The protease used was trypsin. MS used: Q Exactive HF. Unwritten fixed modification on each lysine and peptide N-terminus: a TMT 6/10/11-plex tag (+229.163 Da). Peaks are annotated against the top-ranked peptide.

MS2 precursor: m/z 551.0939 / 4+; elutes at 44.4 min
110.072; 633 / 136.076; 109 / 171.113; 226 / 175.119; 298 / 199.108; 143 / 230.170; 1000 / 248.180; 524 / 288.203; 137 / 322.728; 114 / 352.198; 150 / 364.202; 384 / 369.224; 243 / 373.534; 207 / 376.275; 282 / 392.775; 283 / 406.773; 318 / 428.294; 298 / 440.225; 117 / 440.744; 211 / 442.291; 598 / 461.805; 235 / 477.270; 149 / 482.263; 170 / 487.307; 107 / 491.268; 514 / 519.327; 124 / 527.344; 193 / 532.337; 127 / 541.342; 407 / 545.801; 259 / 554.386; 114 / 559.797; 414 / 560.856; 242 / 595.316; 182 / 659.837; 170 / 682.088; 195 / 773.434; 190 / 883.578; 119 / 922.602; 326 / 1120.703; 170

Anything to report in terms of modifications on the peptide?
Nope.

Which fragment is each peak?
175.119  y1
369.224  y3
922.602  y6
461.805  y6^2
1120.703  y8
560.856  y8^2
322.728  b2^2
406.773  b4^2
883.578  b5
442.291  b5^2
541.342  b7^2
352.198  y3-17
532.337  b7-18^2
554.386  PVK internal
230.170  tag ion

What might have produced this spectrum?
{"KGPAAPTPTPVKPPR": 0.99}

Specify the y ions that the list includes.
y1, y3, y6 and y8.

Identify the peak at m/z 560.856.
m/z: 560.856 | Ion: y8^2 | Description: the last 8 residues (PTPVKPPR), charge 2+